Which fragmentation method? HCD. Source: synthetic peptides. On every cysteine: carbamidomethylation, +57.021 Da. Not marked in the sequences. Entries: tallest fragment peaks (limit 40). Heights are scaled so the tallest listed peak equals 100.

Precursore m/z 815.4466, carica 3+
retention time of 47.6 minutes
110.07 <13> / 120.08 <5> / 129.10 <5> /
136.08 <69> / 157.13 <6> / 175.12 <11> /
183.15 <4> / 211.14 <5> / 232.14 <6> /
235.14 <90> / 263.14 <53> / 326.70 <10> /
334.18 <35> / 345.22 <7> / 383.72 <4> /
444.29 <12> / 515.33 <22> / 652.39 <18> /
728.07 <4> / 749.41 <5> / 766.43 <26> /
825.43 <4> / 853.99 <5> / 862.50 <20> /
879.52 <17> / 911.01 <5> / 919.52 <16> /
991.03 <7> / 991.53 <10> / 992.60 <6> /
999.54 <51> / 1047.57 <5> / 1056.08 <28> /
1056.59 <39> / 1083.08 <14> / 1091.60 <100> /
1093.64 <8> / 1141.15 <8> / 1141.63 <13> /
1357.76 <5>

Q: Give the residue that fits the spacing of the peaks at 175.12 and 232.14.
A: Observed 57.02, residue mass 57.02, matched to glycine (G).

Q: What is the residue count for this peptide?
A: 21 amino acid residues.

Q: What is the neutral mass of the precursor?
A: Take the m/z, subtract 1.00728, multiply what remains by 3, and you get 2443.318 Da.

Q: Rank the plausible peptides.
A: YVAICNPLRYTTILNHAVIGR
ID confidence: 0.99

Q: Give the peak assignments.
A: 110.07 (imm H); 136.08 (imm Y); 175.12 (y1); 183.15 (int(PL-28)); 211.14 (int(PL)); 232.14 (y2); 235.14 (a2); 263.14 (b2); 326.70 (y6(2+)); 334.18 (b3); 345.22 (y3); 383.72 (y7(2+)); 444.29 (y4); 515.33 (y5); 652.39 (y6); 728.07 (y19(3+)); 749.41 (y7-17); 766.43 (y7); 853.99 (y15-17(2+)); 862.50 (y15(2+)); 879.52 (y8); 911.01 (y16-17(2+)); 919.52 (y16(2+)); 991.03 (y17-17(2+)); 991.53 (y17-17(2+)+i); 992.60 (y9); 999.54 (y17(2+)); 1047.57 (y18-17(2+)); 1056.08 (y18(2+)); 1056.59 (y18(2+)+i); 1083.08 (y19-17(2+)); 1091.60 (y19(2+)); 1093.64 (y10); 1357.76 (y12)